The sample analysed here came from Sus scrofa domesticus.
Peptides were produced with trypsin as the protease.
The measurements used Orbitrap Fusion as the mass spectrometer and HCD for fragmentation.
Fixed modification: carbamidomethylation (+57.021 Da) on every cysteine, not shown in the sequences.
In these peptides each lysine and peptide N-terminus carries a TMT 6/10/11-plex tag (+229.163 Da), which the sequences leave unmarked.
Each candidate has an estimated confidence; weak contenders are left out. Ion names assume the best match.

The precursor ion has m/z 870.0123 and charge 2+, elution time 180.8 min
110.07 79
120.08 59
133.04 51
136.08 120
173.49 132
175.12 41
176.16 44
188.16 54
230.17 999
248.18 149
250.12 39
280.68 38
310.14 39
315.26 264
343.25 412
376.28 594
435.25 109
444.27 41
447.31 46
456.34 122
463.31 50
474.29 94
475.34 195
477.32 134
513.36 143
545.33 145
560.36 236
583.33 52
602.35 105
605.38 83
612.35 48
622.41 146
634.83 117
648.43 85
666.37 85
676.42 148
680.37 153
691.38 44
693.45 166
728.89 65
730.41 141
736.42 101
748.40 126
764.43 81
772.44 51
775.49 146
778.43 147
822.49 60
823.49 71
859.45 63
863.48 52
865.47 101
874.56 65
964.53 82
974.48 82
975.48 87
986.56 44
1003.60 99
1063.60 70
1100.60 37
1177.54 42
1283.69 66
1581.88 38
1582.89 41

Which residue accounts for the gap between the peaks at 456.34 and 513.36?
Difference 57.02, in line with glycine (G) (residue mass 57.02).

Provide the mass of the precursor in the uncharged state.
1738.010 Da, found by subtracting 1.00728 from the m/z and multiplying the difference by 2.

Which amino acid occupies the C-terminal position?
K, that is, lysine.

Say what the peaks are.
| m/z | ion |
|---|---|
| 230.17 | tag ion |
| 376.28 | y_1 |
| 343.25 | b_1 |
| 315.26 | a_1 |
| 676.42 | b_4 |
| 775.49 | b_5 |
| 513.36 | b_3 |
| 477.32 | y_2 |
| 456.34 | b_2 |
| 136.08 | imm(Y) |
| 865.47 | y_5 |
| 736.42 | y_4 |
| 1003.60 | b_7 |
| 648.43 | a_4 |
| 605.38 | y_3 |
| 964.53 | y_6 |
| 1063.60 | y_7 |
| 1283.69 | y_9 |
| 874.56 | b_6 |

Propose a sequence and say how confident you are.
IIGYVVEMQTK
Reliability: 0.99
Other possibilities: none
Probable second peptide in the scan: LMAGQEDSNGCINYEAFVK, 3+, precursor 868.76. Ions: b_2 474.29, y_2 475.34, b_3 545.33, b_4 602.35, y_3 622.41, y_4 693.45, b_5 730.41, y_5 822.49, b_6 859.45, b_7 974.48